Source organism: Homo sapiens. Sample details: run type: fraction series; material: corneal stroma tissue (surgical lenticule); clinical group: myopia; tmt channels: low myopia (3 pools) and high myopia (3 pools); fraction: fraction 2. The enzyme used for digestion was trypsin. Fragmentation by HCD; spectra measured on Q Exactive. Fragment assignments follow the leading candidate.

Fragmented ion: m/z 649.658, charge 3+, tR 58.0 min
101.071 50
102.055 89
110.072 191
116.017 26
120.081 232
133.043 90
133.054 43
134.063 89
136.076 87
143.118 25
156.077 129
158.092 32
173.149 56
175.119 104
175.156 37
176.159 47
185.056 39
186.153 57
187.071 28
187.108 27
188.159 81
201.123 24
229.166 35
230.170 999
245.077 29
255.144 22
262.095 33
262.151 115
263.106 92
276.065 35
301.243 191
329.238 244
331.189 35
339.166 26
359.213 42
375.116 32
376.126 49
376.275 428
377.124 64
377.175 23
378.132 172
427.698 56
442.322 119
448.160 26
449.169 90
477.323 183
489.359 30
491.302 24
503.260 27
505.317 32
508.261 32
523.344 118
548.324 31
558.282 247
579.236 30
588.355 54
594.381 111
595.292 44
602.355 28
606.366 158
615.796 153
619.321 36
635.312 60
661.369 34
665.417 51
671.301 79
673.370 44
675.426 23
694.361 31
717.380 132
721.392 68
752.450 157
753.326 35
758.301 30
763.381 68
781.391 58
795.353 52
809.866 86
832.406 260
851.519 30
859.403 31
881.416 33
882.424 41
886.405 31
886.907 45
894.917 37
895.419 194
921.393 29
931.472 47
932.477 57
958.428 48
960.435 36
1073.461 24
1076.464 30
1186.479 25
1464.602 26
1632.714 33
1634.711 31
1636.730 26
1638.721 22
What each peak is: no assignments
Candidate sequences: none found